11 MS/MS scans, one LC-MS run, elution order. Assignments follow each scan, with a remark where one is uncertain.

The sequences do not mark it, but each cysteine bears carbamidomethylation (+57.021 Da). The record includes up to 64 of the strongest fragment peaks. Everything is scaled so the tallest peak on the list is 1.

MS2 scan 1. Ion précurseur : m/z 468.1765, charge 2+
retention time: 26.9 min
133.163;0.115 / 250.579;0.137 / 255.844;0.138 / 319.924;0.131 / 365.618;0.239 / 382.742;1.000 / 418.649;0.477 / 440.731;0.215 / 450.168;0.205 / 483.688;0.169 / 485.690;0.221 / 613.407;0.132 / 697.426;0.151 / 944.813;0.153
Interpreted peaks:
450.168: y3 +CDR
Top hit: HCSTCDR - about even

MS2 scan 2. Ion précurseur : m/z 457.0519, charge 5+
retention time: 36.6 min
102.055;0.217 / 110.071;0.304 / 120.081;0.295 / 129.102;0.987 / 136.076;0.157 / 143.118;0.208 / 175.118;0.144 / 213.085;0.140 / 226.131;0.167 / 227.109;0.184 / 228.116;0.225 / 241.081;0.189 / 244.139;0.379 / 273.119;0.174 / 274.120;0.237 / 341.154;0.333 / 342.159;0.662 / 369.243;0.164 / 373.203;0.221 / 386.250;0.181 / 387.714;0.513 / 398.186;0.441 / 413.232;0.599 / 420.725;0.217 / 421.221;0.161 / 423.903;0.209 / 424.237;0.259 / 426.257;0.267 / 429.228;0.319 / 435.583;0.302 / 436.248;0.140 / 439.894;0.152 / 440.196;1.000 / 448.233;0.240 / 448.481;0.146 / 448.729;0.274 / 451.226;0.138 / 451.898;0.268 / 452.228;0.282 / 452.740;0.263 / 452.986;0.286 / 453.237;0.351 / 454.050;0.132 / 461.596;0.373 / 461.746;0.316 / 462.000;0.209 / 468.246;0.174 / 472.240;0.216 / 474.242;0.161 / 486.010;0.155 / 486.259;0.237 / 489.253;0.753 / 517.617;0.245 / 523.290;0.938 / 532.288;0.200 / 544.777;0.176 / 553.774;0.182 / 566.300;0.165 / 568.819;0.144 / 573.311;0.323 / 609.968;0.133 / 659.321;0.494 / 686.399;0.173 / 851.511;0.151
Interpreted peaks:
851.511: y8
426.257: y8++
568.819: y11++ +DGI
435.583: y13+++ +PA
420.725: b7++
489.253: b8++ +H
659.321: b12++
424.237: b4-NH3
129.102: a2
110.071: imm H
Top hit: GVQRQDRHPADGIGISRPPPK - highly likely
Explained intensity: 21%

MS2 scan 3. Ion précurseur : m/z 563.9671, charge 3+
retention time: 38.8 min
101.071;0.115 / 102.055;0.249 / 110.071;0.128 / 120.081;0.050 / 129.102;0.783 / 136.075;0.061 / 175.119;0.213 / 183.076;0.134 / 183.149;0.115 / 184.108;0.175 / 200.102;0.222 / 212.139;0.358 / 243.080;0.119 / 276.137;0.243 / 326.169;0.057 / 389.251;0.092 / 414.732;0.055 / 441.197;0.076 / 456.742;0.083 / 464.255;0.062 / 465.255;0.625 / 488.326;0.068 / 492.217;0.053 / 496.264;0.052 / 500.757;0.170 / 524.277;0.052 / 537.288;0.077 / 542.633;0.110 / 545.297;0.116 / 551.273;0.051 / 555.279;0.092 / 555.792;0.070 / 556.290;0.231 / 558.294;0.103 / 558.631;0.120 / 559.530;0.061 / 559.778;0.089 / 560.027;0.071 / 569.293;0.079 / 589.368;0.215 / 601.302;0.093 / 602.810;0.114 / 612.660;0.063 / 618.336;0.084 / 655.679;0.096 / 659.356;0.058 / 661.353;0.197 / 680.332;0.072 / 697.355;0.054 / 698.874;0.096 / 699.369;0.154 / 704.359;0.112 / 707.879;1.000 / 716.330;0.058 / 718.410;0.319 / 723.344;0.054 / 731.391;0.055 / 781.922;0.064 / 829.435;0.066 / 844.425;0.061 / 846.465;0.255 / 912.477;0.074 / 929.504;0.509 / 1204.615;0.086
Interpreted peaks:
175.119: y1 +R
389.251: y3 +TI
488.326: y4 +V
589.368: y5 +T
718.410: y6 +E
846.465: y7 +Q
545.297: y9++ +DK
1204.615: y10 +D
602.810: y10++
659.356: y11++ +I
707.879: y12++ +P
276.137: b2 +M[Oxidation]K
601.302: b5 +PID
716.330: b6 +D
844.425: b7 +K
551.273: b9++ +QE
829.435: y7-NH3
414.732: y7-H2O++
698.874: y12-H2O++
699.369: y12-NH3++
212.139: b2-CH4SO
542.633: prec-CH4SO+++
558.294: prec-NH3+++
326.169: int(PID)
441.197: int(PIDD)
569.293: int(PIDDK)
697.355: int(PIDDKQ)
101.071: imm Q
102.055: imm E
558.631: prec-NH3+++ M+1
Top hit: M[Oxidation]KPIDDKQETVTIR - almost certain
Explained intensity: 49%

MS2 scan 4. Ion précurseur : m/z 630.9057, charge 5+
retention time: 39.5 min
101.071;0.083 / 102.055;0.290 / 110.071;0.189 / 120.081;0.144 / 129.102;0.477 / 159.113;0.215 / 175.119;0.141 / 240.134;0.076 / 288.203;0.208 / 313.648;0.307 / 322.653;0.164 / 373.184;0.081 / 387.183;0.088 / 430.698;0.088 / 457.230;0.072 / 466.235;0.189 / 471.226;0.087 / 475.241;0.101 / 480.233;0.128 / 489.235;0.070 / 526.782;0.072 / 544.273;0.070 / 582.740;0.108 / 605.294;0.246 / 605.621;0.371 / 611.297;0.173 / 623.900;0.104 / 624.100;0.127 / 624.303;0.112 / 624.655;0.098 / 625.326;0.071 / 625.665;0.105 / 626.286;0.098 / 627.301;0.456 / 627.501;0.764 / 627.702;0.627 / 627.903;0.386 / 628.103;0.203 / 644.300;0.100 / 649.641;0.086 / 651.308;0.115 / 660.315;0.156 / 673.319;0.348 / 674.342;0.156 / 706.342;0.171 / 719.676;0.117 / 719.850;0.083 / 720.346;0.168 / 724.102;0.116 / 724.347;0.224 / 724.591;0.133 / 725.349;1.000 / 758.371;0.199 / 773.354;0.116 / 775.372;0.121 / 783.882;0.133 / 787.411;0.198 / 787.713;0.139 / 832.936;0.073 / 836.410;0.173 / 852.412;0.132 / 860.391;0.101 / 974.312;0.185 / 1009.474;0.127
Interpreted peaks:
175.119: y1 +R
526.782: y8++
719.850: y11++ +QEE
783.882: y12++ +Q
852.412: y13++ +H
611.297: y14+++ +Q
649.641: y15+++ +D
1009.474: y16++ +A
673.319: y16+++
706.342: y17+++ +V
725.349: y18+++ +G
758.371: y19+++ +V
836.410: y21+++ +FS
644.300: b5
322.653: b5++
489.235: b8++ +FSV
660.315: b12++
724.347: b13++ +Q
775.372: y12-NH3++
240.134: b2-H2O
626.286: b5-H2O
313.648: b5-H2O++
773.354: b6-H2O
387.183: b6-H2O++
860.391: b7-H2O
430.698: b7-H2O++
651.308: b12-H2O++
102.055: a1
627.301: prec-H2O^5
627.501: prec-NH3^5
101.071: imm Q
110.071: imm H
120.081: imm F
627.702: prec-NH3^5 M+1
627.903: prec-NH3^5 M+2
628.103: prec-NH3^5 M+3
Top hit: EKDRDFSVGVADQHQQEEHQLDQQKR - highly likely
Explained intensity: 65%

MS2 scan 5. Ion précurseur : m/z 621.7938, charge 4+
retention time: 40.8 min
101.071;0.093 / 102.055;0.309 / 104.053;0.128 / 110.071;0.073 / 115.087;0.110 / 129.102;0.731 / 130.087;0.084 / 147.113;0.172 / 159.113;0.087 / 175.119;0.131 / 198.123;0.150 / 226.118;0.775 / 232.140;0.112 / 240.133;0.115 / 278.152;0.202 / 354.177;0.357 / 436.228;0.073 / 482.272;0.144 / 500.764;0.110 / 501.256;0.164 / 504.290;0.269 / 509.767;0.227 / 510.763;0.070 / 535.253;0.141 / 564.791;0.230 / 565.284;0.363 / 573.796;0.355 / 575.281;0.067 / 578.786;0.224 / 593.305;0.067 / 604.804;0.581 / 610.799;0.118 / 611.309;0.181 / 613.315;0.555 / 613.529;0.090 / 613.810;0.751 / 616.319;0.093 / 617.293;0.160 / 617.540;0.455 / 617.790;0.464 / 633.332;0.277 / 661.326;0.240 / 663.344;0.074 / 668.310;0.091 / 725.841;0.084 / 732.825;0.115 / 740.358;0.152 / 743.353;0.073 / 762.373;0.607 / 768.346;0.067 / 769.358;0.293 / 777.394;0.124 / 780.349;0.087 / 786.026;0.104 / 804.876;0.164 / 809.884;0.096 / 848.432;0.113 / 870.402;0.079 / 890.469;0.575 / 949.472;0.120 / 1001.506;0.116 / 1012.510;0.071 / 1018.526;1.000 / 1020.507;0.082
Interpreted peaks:
147.113: y1 +K
278.152: y2 +M
535.253: y5 +AGE
663.344: y6 +K
777.394: y7 +N
848.432: y8 +A
949.472: y9 +T
1020.507: y10 +A
510.763: y10++
575.281: y11++ +E
610.799: y12++ +A
661.326: y13++ +T
725.841: y14++ +E
769.358: y15++ +S
804.876: y16++ +A
870.402: y17++ +M
786.026: y22+++
616.319: b5
668.310: b12++
732.825: b13++ +E
768.346: b14++ +A
129.102: y1-H2O
130.087: y1-NH3
240.133: b2-H2O
617.293: prec-H2O++++
617.540: prec-NH3++++
102.055: imm E
104.053: imm M
617.790: prec-NH3++++ M+1
Top hit: KEETKEMASETAEATANKAGEMK - almost certain
Explained intensity: 35%

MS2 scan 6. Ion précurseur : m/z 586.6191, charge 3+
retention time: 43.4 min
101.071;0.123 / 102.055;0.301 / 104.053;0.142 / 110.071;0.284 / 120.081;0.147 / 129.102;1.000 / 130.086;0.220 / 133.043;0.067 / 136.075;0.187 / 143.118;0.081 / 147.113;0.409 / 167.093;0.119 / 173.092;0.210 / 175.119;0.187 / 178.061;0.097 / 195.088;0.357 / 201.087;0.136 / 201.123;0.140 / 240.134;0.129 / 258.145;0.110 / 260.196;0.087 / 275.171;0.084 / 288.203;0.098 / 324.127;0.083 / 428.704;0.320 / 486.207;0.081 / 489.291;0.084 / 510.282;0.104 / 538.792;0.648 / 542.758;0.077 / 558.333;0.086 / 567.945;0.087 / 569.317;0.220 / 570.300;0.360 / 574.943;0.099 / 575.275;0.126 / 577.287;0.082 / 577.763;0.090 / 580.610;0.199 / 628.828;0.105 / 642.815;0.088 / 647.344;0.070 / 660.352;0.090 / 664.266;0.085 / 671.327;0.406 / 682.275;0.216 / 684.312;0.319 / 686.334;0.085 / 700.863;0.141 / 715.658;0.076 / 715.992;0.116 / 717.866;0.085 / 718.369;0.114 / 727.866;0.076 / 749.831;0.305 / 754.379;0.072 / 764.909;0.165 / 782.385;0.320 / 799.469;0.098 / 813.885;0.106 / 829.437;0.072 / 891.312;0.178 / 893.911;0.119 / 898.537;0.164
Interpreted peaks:
147.113: y1 +K
260.196: y2 +I
538.792: y9++
660.352: y11++ +KD
717.866: y12++ +D
782.385: y13++ +E
195.088: b2 +GH
324.127: b3 +E
682.275: b6 +DKD
684.312: b12++
749.831: b13++ +M
129.102: y1-H2O
130.086: y1-NH3
664.266: b6-H2O
167.093: a2
102.055: imm E
104.053: imm M
110.071: imm H
718.369: y12++ M+1
Top hit: GHEDKDARDTLEMIK - almost certain
Explained intensity: 47%

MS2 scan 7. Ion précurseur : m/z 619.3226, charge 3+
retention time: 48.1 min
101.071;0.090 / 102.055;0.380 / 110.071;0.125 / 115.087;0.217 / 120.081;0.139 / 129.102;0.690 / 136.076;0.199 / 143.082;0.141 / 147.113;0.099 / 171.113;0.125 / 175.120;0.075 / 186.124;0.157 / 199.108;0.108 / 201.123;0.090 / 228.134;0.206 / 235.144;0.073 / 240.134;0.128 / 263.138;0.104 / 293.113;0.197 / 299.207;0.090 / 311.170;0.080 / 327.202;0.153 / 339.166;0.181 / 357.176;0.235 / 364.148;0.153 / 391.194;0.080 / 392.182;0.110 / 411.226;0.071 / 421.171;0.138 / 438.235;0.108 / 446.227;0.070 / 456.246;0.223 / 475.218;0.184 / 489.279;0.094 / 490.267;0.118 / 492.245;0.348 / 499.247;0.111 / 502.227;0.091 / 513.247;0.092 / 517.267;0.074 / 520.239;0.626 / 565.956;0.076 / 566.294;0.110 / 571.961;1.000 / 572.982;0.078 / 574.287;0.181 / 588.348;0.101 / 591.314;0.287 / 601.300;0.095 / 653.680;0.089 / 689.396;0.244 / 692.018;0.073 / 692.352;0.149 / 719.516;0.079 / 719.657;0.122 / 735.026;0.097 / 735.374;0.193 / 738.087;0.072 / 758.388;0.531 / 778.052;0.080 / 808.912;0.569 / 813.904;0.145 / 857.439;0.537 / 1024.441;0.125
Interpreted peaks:
175.120: y1 +R
489.279: y4 +VQS
588.348: y5 +V
689.396: y6 +T
758.388: y13++
808.912: y14++ +T
857.439: y15++ +P
571.961: y15+++
143.082: b2 +AA
240.134: b3 +P
115.087: a2
327.202: int(VVQ)
101.071: imm Q
102.055: imm E
Top hit: AAPTGNERCPLTVVQSR - highly likely
Explained intensity: 36%

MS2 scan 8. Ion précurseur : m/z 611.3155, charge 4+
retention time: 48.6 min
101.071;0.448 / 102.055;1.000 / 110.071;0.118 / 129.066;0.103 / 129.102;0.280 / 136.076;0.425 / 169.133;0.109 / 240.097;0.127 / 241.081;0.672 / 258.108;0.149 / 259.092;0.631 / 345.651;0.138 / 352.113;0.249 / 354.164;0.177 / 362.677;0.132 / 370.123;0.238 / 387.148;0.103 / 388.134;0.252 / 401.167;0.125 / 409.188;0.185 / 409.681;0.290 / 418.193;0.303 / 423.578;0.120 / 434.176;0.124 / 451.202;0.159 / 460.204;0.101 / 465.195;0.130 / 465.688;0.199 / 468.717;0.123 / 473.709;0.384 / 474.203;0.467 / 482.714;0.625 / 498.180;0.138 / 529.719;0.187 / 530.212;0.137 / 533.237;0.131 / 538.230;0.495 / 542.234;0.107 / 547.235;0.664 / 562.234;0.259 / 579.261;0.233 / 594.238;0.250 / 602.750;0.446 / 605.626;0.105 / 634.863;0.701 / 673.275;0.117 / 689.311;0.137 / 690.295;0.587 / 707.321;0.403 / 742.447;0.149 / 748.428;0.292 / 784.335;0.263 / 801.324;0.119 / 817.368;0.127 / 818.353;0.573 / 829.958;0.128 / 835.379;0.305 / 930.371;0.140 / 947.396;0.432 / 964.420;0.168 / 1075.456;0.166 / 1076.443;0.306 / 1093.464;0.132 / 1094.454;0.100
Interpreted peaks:
742.447: y6
634.863: y11++
423.578: y11+++
748.428: y14++ +GAV
829.958: y15++ +Y
542.234: b4
784.335: b6 +NQ
947.396: b7 +Y
474.203: b7++
1075.456: b9 +GA
538.230: b9++
129.102: y1-H2O
930.371: b7-NH3
465.195: b7-H2O++
465.688: b7-NH3++
529.719: b9-NH3++
101.071: imm Q
102.055: imm E
110.071: imm H
136.076: imm Y
Top hit: [Acetyl]-AHYQNQYGAVPVSKDPIQKEK - highly likely
Explained intensity: 36%

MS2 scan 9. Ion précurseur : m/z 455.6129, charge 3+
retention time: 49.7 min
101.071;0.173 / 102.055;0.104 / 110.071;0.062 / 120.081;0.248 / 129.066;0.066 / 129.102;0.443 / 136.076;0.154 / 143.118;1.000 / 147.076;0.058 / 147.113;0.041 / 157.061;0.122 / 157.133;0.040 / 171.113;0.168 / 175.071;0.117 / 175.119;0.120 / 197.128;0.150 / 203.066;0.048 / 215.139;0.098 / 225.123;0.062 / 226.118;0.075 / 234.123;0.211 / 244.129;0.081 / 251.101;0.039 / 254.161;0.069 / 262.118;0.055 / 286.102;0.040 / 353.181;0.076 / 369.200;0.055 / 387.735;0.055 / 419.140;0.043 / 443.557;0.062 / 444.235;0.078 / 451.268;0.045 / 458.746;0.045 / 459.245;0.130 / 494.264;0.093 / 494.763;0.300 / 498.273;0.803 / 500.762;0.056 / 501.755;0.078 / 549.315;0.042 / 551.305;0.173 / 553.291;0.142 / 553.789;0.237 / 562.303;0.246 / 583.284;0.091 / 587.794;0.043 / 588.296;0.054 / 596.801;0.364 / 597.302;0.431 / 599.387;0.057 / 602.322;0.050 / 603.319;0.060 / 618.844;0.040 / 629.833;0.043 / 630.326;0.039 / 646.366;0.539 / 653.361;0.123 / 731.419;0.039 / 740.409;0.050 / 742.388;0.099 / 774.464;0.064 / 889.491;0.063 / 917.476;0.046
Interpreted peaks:
175.119: y1 +R
451.268: y3 +YL
653.361: y5 +TT
129.102: b2++ +KK
599.387: b6
136.076: imm Y
Top hit: KKGTIALTTYLR - highly likely
Explained intensity: 11%

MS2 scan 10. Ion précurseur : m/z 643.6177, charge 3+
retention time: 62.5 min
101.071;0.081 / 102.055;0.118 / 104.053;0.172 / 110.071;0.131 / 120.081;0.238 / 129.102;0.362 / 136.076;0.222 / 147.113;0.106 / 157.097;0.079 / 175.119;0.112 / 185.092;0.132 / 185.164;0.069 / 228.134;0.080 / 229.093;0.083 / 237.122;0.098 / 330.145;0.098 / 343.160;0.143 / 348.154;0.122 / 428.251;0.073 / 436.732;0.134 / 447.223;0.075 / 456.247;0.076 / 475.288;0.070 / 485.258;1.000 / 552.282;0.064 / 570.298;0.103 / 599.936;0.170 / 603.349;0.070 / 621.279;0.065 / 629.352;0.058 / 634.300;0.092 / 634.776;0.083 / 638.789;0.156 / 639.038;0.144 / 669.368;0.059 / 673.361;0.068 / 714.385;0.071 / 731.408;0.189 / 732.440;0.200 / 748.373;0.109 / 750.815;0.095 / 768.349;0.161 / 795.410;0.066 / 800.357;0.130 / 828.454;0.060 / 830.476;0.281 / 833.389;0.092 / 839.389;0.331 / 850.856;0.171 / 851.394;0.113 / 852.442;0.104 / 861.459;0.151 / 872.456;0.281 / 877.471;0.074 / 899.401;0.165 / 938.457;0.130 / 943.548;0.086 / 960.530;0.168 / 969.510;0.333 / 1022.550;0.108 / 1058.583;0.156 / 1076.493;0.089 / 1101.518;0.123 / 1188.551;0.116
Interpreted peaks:
175.119: y1 +R
673.361: y6
833.389: y7 +C
1076.493: y9 +GW
750.815: y13++
800.357: y14++ +V
899.401: y16++ +PT
599.936: y16+++
330.145: b3 +MPT
102.055: imm E
104.053: imm M
110.071: imm H
Top hit: MPTVDDGHGWCAEALNR - highly likely
Explained intensity: 16%

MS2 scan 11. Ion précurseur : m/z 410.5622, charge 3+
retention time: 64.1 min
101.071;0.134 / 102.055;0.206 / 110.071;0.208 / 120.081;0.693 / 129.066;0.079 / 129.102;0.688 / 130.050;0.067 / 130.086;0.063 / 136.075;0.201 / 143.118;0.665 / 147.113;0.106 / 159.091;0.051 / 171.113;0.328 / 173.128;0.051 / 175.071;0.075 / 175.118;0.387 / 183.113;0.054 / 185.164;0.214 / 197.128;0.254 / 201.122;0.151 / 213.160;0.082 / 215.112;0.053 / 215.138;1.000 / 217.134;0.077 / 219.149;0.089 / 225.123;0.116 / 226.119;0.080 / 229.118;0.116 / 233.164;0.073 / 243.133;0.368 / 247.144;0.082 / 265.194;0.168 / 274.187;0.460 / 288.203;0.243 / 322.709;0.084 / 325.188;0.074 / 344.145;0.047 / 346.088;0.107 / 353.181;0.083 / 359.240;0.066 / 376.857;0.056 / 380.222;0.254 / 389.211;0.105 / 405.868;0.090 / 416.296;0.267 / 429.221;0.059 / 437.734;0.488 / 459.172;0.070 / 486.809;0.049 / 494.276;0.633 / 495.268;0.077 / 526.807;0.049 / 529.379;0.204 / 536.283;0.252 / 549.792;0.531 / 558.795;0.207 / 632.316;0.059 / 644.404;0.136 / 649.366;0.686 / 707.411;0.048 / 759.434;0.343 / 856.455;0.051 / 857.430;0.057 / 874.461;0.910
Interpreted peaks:
175.118: y1 +R
288.203: y2 +L
416.296: y3 +K
529.379: y4 +L
265.194: y4++
644.404: y5 +D
322.709: y5++
759.434: y6 +D
380.222: y6++
874.461: y7 +D
437.734: y7++
494.276: y8++ +I
558.795: y9++ +E
243.133: b2 +LE
856.455: y7-H2O
857.430: y7-NH3
429.221: y7-NH3++
549.792: y9-H2O++
225.123: b2-H2O
215.138: a2
201.122: int(ID-CO)
229.118: int(ID)
344.145: int(IDD)
346.088: int(DDD)
459.172: int(IDDD)
102.055: imm E
Top hit: LEIDDDLKLR - almost certain
Explained intensity: 52%

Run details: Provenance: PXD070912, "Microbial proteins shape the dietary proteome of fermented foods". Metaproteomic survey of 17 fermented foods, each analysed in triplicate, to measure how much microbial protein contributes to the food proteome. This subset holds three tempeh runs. Experimental condition: material: tempeh; extract: SDS lysate, S-Trap tryptic peptides. Peptides were produced with trypsin as the protease. Instrument: Orbitrap Exploris 480; fragmentation: HCD.